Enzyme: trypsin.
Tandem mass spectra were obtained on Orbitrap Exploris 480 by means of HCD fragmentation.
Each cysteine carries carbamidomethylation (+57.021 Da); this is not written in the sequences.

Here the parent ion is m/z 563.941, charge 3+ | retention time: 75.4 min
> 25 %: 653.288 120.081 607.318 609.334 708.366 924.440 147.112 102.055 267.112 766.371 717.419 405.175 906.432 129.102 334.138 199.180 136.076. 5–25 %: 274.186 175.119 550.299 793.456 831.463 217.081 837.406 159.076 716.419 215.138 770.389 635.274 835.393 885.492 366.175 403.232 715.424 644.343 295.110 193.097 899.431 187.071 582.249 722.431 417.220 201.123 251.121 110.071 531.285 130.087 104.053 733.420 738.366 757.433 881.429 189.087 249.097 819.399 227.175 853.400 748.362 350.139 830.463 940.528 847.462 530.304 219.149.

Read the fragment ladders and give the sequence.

With m/z 563.941 and charge 3+, the precursor has a neutral mass of 1688.801 Da.

The y series is read from the C-terminus and starts from water plus a proton (19.018):
y1 175.119: +156.101 = R
y2 274.186: +99.067 = V
y3 403.232: +129.046 = E
y4 550.299: +147.067 = F
y5 607.318: +57.019 = G
y6 708.366: +101.048 = T
y7 837.406: +129.040 = E
y8 924.440: +87.034 = S
Final y -> MH+: 765.37 = a stretch that the mass alone does not identify

For the b series, read from the N-terminus and start from a proton (1.007):
b2 267.112: +266.105 = tentatively E + H, order unknown
b3 366.175: +99.063 = V
b5 582.249: +216.074 = tentatively D + T, or E + S, order unknown
b6 653.288: +71.039 = A
b7 766.371: +113.083 = L/I
b8 853.400: +87.029 = S

These singly charged ions give only part of the sequence: [266.105 Da]V[216.074 Da]ALSETGFEVR. Each L may be isoleucine.

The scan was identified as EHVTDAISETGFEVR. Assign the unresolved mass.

266.105: EH, 266.102 by calculation
216.074: TD, 216.075 by calculation
The whole peptide comes to 1688.801 Da, against 1688.801 measured.

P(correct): 99%
Peak identities: 102.055 a1, 110.071 imm(H), 120.081 imm(F), 159.076 int(TG), 175.119 y1, 189.087 int(TD-CO), 201.123 int(VT), 217.081 int(TD), 249.097 b2-H2O, 267.112 b2, 274.186 y2, 366.175 b3, 403.232 y3, 550.299 y4, 582.249 b5, 607.318 y5, 635.274 b6-H2O, 653.288 b6, 708.366 y6, 748.362 b7-H2O, 766.371 b7, 819.399 y7-H2O, 835.393 b8-H2O, 837.406 y7, 853.400 b8, 906.432 y8-H2O, 924.440 y8
Probable second peptide in the scan: DAFAIPHDLK (2+, m/z 563.80): 147.112 y1, 187.071 b2, 334.138 b3, 405.175 b4, 609.334 y5, 793.456 y7, 940.528 y8